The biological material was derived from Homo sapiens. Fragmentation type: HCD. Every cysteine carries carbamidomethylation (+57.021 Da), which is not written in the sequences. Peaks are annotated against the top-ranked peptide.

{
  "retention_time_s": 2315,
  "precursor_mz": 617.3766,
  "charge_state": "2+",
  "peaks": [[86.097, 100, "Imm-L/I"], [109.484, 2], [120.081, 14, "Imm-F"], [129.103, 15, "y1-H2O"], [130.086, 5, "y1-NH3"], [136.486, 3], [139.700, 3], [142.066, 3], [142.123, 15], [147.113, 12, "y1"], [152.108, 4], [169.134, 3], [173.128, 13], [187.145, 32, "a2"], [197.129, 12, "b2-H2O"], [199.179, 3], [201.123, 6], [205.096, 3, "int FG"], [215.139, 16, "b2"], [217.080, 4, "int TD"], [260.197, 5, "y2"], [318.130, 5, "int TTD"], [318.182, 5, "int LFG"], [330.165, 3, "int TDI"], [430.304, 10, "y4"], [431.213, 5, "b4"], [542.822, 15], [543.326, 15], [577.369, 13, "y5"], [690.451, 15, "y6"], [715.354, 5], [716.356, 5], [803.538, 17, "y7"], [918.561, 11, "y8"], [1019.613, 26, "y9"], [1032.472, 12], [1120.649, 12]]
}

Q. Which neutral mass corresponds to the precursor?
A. 1232.739 Da = 2 × (m/z − 1.00728).

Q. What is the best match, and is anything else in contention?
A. LTTDILFGLLK
Certainty: 99%